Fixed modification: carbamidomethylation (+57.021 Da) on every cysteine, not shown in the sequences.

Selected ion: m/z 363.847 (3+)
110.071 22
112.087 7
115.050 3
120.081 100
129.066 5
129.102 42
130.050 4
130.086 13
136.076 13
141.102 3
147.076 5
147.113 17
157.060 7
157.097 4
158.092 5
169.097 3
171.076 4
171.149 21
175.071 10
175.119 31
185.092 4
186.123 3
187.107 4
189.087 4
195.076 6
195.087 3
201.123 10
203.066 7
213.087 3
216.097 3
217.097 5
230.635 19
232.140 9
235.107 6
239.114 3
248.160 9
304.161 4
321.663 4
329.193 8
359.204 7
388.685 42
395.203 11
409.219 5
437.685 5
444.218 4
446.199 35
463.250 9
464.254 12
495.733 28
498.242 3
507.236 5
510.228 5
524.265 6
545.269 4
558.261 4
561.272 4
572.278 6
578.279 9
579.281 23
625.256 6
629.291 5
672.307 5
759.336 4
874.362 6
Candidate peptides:
#1 VVDSNDRER - near certain, 99%
Mods: none | Formula: C42H72N16O18 | Explained intensity: 32% | Bond coverage: 6 of 8 | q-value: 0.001 | Neutral mass: 1088.519 Da | Cleavage: one end was not made by the enzyme | Residues whose order the peaks leave open: S4-D6
Fragment assignments: y1 at 175.119, y2 at 304.161, y3 2+ at 230.635, y6 2+ at 388.685, y7 2+ at 446.199, y8 2+ at 495.733, y1-NH3 at 158.092, y4-NH3 at 558.261, y5-NH3 at 672.307, y6-NH3 at 759.336, y7-NH3 at 874.362, y7-NH3 2+ at 437.685, a2 at 171.149, precursor 2+ at 545.269, imm R-NH3 at 112.087

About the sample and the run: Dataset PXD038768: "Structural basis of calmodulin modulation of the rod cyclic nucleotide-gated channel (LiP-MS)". This sample is of Bos taurus origin. Limited proteolysis coupled to mass spectrometry (LiP-MS) was used to map structural changes in the rod cyclic nucleotide-gated channel when it binds calmodulin, directly in native bovine rod outer segment membranes. Membrane suspensions were incubated with increasing amounts of calmodulin (0-3 ug) and briefly digested with proteinase K (LiP), or mock-treated with water as trypsin-only controls, in quadruplicates. Experimental condition: material: rod outer segment membranes. The proteins had been digested by trypsin. Data were collected with HCD fragmentation on Orbitrap Exploris 480.